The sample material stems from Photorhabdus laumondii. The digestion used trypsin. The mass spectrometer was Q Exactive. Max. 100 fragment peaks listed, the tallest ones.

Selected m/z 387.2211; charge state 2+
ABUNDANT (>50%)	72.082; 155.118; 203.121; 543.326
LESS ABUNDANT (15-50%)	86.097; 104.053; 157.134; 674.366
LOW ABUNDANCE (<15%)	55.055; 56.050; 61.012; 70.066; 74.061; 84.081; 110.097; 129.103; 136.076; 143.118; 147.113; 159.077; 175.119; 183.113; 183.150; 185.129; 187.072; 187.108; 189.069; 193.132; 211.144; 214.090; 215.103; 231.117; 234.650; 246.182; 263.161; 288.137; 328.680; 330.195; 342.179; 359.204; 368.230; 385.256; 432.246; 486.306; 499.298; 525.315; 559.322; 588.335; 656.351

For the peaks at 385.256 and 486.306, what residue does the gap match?
Spacing 101.050 -> threonine (T), residue mass 101.048.

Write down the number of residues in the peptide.
Peptide length = 7 residues.

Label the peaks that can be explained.
imm. P	70.066
imm. V	72.082
imm. T	74.061
imm. L/I	86.097
imm. M	104.053
int. GT	159.077
y1	175.119
int. PI-CO	183.150
int. MG	189.069
a2	203.121
int. PI	211.144
b2	231.117
y4-H2O++	234.650
y5-H2O++	263.161
b3	288.137
y6-H2O++	328.680
y3-NH3	368.230
y3	385.256
y4	486.306
y5-H2O	525.315
y5	543.326
y6-H2O	656.351
y6	674.366

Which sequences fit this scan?
VMGTPIR, 0.99

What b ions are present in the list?
b2 and b3.